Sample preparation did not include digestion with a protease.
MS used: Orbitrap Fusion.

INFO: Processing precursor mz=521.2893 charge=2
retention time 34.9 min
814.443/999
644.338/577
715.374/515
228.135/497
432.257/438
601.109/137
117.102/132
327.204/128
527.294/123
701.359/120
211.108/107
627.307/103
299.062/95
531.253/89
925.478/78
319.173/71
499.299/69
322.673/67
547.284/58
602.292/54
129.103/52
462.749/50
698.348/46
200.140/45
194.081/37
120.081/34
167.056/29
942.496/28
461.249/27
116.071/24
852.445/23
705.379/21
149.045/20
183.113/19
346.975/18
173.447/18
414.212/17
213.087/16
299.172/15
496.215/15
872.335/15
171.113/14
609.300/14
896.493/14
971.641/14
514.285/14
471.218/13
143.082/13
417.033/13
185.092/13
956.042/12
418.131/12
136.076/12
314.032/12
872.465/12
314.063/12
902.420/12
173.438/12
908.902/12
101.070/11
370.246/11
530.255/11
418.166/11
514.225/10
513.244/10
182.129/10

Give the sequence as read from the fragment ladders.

Precursor record: m/z 521.2893 | charge 2+ | neutral mass 1040.564 Da.

y ions read from the C-terminal end; the starting point is water plus a proton (19.018):
y ion 432.257: +413.239 = a gap that this step does not resolve
y ion 547.284: +115.027 = D
y ion 644.338: +97.054 = P
y ion 715.374: +71.036 = A
y ion 814.443: +99.069 = V
y ion 942.496: +128.053 = Q
Final y -> MH+: 99.08 = V

Start at 1.007 (a proton) and follow the b series from the N-terminus:
b2 228.135: +227.128 = a gap that fits A + R, or L/I + N, or Q + V (order open)
b3 327.204: +99.069 = V

What the steps support is VQVAPD[413.239 Da]; they leave the rest open.

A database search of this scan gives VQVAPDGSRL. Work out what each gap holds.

413.239 = GSRL (calculated 413.239)
The peptide's calculated mass is 1040.561 Da.

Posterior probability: 0.99
Fragment matches: 101.070 immonium Q, 171.113 internal VA, 185.092 internal PD-CO, 200.140 a2, 211.108 b2-NH3, 213.087 internal PD, 228.135 b2, 299.172 internal QVA, 322.673 y6++, 327.204 b3, 432.257 y4, 462.749 y9-H2O++, 513.244 internal PDGSR, 530.255 y5-NH3, 547.284 y5, 627.307 y6-NH3, 644.338 y6, 698.348 y7-NH3, 715.374 y7, 814.443 y8, 925.478 y9-NH3, 942.496 y9